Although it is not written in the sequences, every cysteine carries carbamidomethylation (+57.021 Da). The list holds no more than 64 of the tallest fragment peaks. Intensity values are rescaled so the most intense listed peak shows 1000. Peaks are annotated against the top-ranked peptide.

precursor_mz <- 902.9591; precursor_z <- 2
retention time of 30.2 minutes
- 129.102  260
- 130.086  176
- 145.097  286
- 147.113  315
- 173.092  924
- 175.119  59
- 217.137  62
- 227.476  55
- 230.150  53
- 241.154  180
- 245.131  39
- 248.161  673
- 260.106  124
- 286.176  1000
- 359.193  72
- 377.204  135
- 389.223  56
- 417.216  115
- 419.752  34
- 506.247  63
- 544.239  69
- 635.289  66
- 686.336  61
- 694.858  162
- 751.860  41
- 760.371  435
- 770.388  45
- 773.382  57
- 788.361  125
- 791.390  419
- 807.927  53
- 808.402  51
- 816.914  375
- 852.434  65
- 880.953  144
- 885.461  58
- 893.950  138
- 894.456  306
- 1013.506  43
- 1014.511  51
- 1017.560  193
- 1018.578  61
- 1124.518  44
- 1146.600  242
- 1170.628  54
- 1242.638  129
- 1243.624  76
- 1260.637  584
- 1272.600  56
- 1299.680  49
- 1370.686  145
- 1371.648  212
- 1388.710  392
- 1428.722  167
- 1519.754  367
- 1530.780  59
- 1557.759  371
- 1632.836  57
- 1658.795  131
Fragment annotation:
147.113 → y1
248.161 → y2
377.204 → y3
506.247 → y4
635.289 → y5
791.390 → y6
1017.560 → y8
1146.600 → y9
1260.637 → y10
1388.710 → y11
694.858 → y11 2+
1519.754 → y12
760.371 → y12 2+
1632.836 → y13
816.914 → y13 2+
852.434 → y14 2+
173.092 → b2
286.176 → b3
417.216 → b4
788.361 → b7
1170.628 → b10
1299.680 → b11
1428.722 → b12
1557.759 → b13
1658.795 → b14
129.102 → y1-H2O
130.086 → y1-NH3
230.150 → y2-H2O
359.193 → y3-H2O
773.382 → y6-H2O
1242.638 → y10-H2O
1243.624 → y10-NH3
1370.686 → y11-H2O
686.336 → y11-NH3 2+
751.860 → y12-NH3 2+
808.402 → y13-NH3 2+
770.388 → b13-H2O 2+
145.097 → a2
389.223 → a4
893.950 → precursor-H2O 2+
894.456 → precursor-NH3 2+
217.137 → internal LM-CO
245.131 → internal LM
260.106 → internal MQ
544.239 → internal REEE
Best hit: TALMQNELIREEETK 0.99
Intensity explained: 90%; Backbone bonds with an ion: 13 of 14; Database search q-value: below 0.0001; Protein: DUF1302 domain-containing protein (MXAN_2659, Q1D8Z5); Neutral mass: 1803.904 Da; Stretches of unproven order: none

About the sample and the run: Organism(s): Myxococcus xanthus DK 1622. Sample conditions: strain: DK1622 derivative. The proteins underwent trypsin digestion. What were the spectra measured on? Q Exactive.